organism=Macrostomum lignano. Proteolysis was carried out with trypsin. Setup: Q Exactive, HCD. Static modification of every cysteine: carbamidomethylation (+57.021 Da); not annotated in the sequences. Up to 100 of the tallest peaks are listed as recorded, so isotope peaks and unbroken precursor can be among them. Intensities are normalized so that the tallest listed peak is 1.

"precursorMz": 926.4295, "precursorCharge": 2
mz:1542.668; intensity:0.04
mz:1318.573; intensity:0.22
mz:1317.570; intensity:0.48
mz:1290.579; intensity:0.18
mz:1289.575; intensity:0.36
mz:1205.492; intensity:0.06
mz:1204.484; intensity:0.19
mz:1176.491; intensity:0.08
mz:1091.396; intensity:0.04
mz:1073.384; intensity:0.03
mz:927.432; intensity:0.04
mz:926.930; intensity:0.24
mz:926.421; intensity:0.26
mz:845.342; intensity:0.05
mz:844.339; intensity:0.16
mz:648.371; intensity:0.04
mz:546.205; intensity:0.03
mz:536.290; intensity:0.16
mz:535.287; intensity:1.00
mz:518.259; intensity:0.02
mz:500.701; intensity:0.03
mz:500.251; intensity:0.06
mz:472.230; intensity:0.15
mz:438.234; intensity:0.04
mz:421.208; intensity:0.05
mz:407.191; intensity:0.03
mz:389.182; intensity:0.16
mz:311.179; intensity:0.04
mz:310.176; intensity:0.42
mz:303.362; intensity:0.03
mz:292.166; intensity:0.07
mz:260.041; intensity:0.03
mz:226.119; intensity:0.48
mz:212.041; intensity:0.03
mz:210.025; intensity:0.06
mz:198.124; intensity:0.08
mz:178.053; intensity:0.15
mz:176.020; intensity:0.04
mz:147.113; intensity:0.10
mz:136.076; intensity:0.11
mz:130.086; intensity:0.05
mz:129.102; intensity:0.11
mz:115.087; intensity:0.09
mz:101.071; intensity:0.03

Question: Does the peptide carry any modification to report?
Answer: No reportable modification.

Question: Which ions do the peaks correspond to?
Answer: 101.071 [Q immonium], 129.102 [y1-H2O], 130.086 [y1-NH3], 136.076 [Y immonium], 147.113 [y1], 198.124 [PQ-CO internal], 226.119 [PQ internal], 292.166 [y2-H2O], 310.176 [y2], 311.179 [y2 iso1], 389.182 [PQY internal], 421.208 [y3-NH3], 438.234 [y3], 472.230 [b3], 518.259 [y4-NH3], 535.287 [y4], 536.290 [y4 iso1], 546.205 [b8(2+)], 648.371 [y5], 844.339 [b6], 845.342 [b6 iso1], 1073.384 [b8-H2O], 1091.396 [b8], 1176.491 [a9], 1204.484 [b9], 1205.492 [b9 iso1], 1289.575 [a10], 1290.579 [a10 iso1], 1317.570 [b10], 1318.573 [b10 iso1], 1542.668 [b12]

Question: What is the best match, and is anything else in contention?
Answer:
1. RWEPCDCSLIPQYK, very strong

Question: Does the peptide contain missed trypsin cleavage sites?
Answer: The count is 1, after R1.

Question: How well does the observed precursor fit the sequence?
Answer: From the calculated m/z, 926.4295, an error of 0.0 ppm follows.

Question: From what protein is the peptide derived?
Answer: GON domain-containing protein (A0A1I8G1P9), residues 1540 to 1553; number of other genes with the same peptide: 1.